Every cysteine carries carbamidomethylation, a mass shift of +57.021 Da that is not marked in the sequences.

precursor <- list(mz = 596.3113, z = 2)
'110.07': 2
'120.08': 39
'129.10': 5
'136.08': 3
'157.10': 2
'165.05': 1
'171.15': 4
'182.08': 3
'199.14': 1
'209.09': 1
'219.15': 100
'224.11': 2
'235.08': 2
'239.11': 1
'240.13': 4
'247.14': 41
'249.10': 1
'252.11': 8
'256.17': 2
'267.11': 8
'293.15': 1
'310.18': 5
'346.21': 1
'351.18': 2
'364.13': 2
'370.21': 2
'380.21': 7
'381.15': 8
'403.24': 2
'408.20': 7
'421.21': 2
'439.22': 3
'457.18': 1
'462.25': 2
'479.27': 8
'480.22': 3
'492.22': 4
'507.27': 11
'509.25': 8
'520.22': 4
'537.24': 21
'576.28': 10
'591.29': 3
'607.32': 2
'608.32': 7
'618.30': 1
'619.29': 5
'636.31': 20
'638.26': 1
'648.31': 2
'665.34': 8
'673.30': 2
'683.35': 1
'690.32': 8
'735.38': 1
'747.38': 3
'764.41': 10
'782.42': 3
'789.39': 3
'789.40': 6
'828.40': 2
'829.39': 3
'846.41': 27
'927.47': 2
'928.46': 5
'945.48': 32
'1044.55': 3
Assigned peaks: y1 at 182.08 | y2 at 310.18 | y3 at 439.22 | y4 at 576.28 | y5 at 690.32 | y6 at 789.39 | y7 at 846.41 | y8 at 945.48 | y9 at 1044.55 | b2 at 247.14 | b3 at 346.21 | b4 at 403.24 | y2-NH3 at 293.15 | y3-H2O at 421.21 | y5-NH3 at 673.30 | y7-H2O at 828.40 | y7-NH3 at 829.39 | y8-H2O at 927.47 | y8-NH3 at 928.46 | a2 at 219.15 | int(VG-CO) at 129.10 | int(VG) at 157.10 | int(VV-CO) at 171.15 | int(VV) at 199.14 | int(NH-CO) at 224.11 | int(HE-CO) at 239.11 | int(HE-H2O) at 249.10 | int(NH) at 252.11 | int(VVG) at 256.17 | int(HE) at 267.11 | int(VNH) at 351.18 | int(VGVN) at 370.21 | int(NHE) at 381.15 | int(GVNH) at 408.20 | int(VNHE) at 480.22 | int(NHEK) at 509.25 | H immonium at 110.07 | F immonium at 120.08 | Y immonium at 136.08
Assignment: FVVGVNHEKY
Reliability: 0.99
Could also be: none found
Modifications: none
Calculated monoisotopic mass: 1190.6084 Da
Error: -0.3 ppm
Intensity explained: 72%
Precursor neutral mass: 1190.608 Da
Cleavage: one end was not made by the enzyme

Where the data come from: Sample from Caenorhabditis elegans. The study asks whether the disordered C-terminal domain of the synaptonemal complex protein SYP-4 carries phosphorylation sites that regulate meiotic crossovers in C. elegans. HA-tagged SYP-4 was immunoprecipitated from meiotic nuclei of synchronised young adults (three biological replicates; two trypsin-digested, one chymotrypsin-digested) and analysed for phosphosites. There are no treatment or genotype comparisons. The sample: strain: syp-4::ha(ie29); gfp::cosa-1(meIs8); genotype: HA-tagged SYP-4, GFP-tagged COSA-1; material: meiotic nuclei from germline; time: young adult (48 hours after L1); medium: peptone-enriched nematode growth medium with E. coli OP50; treatment: bait: anti-HA antibody (SYP-4::HA); extract: anti-HA immunoprecipitation, in-gel digestion. The proteins had been digested by chymotrypsin.